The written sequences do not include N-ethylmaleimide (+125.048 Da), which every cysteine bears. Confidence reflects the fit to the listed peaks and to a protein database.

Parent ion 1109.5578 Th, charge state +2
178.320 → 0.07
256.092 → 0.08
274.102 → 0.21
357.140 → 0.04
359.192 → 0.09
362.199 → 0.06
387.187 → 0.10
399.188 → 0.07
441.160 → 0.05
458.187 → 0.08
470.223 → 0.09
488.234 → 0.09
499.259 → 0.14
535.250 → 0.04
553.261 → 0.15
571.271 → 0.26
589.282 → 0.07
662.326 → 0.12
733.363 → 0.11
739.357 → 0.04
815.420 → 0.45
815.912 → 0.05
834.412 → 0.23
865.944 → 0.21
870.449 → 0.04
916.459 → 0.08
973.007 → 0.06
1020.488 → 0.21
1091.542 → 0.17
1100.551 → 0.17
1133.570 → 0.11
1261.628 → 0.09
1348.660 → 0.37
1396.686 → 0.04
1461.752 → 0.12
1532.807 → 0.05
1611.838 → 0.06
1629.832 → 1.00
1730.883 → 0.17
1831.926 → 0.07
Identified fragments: 256.092 b3-H2O, 274.102 b3, 359.192 a4, 362.199 y3, 387.187 b4, 470.223 b5-H2O, 488.234 b5, 499.259 y4, 571.271 b6-H2O, 589.282 b6, 662.326 y5, 733.363 y6, 739.357 b8-H2O, 815.420 y14^2, 834.412 y7, 865.944 y15^2, 870.449 b9, 916.459 y16^2, 973.007 y17^2, 1020.488 y8, 1100.551 prec-H2O^2, 1133.570 y9, 1261.628 y10, 1348.660 y11, 1461.752 y12, 1611.838 y14-H2O, 1629.832 y14, 1730.883 y15, 1831.926 y16
Shortlist:
  ASDLTTPALSQLWTAYHQSK [0.99]
Modified residues: none | Chemical formula: C99H152N26O32 | Bonds covered: 14 of 19 | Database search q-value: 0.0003

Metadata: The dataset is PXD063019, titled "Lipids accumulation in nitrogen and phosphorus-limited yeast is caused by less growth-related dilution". The study covers Yarrowia lipolytica and Rhodotorula toruloides. Experimental condition: strain: IFO0880; material: cells; method: label-free data-dependent acquisition, Orbitrap Fusion Lumos. Proteins were subjected to digestion with trypsin. The fragmentation method was HCD.